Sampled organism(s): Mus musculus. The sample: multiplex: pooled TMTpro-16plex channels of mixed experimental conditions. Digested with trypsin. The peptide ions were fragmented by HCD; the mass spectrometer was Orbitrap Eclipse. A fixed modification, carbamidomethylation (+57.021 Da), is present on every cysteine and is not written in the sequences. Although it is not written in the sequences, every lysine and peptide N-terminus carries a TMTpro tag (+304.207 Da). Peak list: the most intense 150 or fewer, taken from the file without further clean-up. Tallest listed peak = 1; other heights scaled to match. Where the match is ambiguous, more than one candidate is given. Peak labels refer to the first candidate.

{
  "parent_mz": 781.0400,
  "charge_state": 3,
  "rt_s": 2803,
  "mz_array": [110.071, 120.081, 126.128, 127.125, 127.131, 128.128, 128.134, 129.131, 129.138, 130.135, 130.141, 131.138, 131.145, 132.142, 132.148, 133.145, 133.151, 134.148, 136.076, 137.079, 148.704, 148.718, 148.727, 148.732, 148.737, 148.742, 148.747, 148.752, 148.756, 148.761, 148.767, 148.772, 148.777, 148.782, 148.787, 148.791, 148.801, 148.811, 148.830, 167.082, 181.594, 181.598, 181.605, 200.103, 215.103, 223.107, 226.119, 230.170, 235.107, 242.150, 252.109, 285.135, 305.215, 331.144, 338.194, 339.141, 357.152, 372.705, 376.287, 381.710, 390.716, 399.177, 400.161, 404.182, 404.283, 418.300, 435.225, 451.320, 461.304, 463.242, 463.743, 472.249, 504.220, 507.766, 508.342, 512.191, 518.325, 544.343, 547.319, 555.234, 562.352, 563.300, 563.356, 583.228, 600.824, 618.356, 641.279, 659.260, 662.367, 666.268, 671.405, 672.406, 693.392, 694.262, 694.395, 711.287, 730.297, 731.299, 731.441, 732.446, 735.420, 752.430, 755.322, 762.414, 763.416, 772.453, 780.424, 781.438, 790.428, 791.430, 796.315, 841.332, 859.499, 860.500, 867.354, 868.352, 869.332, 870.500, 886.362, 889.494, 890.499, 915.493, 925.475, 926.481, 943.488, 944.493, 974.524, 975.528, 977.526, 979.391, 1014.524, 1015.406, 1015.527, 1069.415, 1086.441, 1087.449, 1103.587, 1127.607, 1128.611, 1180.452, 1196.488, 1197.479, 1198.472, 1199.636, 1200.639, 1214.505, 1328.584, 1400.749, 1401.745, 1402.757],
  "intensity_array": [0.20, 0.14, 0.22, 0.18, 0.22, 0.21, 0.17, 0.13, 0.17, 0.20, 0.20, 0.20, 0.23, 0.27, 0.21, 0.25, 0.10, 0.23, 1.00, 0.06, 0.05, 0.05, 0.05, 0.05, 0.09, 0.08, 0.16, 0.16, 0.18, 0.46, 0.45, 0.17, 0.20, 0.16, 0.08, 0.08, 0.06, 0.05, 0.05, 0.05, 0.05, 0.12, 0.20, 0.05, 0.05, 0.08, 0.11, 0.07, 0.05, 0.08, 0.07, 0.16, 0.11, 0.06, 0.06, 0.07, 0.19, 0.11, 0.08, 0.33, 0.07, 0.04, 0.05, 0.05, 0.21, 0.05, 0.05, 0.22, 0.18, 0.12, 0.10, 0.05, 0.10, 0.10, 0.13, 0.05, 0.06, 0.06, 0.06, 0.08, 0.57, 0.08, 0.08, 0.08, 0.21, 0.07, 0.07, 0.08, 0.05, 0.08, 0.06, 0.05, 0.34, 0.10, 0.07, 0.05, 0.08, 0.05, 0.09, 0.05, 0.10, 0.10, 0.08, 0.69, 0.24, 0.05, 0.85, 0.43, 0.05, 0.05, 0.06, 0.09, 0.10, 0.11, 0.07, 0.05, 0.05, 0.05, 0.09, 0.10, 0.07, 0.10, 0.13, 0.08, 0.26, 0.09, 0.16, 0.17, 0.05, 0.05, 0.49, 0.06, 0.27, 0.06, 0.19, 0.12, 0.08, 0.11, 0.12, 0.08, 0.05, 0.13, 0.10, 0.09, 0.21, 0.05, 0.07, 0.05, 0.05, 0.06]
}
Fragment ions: 357.152 = y3 +HSN, 504.220 = y4 +F, 641.279 = y5 +H, 755.322 = y6 +N, 886.362 = y7 +M, 1015.406 = y8 +E, 1086.441 = y9 +A, 1214.505 = y10 +Q, 404.283 = b1 +V, 461.304 = b2 +G, 562.352 = b3 +T, 693.392 = b4 +M, 943.488 = b6 +SY, 1014.524 = b7 +A, 1127.607 = b8 +L, 339.141 = y3-H2O, 869.332 = y7-NH3, 1069.415 = y9-NH3, 1196.488 = y10-H2O, 1197.479 = y10-NH3, 544.343 = b3-H2O, 762.414 = b5-H2O, 925.475 = b6-H2O, 376.287 = a1, 915.493 = a6, 200.103 = QA internal, 235.107 = YA internal, 242.150 = LQ internal, 252.109 = NH internal, 285.135 = HF internal, 399.177 = NHF internal, 435.225 = SYAL internal, 512.191 = EMNH internal, 110.071 = imm(H), 120.081 = imm(F), 136.076 = imm(Y), 305.215 = whole tag, 126.128 = reporter ion, 127.125 = reporter ion, 127.131 = reporter ion, 128.128 = reporter ion, 128.134 = reporter ion, 129.131 = reporter ion, 129.138 = reporter ion, 130.135 = reporter ion, 130.141 = reporter ion, 131.138 = reporter ion, 131.145 = reporter ion, 132.142 = reporter ion, 132.148 = reporter ion, 133.145 = reporter ion, 133.151 = reporter ion, 134.148 = reporter ion, 137.079 = imm(Y) M+1, 563.356 = b3 M+1, 694.395 = b4 M+1, 763.416 = b5-H2O M+1, 926.481 = b6-H2O M+1, 944.493 = b6 M+1, 1015.527 = b7 M+1, 1087.449 = y9 M+1, 1128.611 = b8 M+1, 1198.472 = y10-NH3 M+1
Call: VGTMSYALQAEMNHFHSN
P(correct): 99%
Modified residues: only the fixed ones
Molecular formula: C95[13C]7H154N26[15N]2O31S2
Calculated mass: 2340.0952 Da
Matched intensity: 53%
Bonds covered: 14 of 17
Termini: one end was not made by the enzyme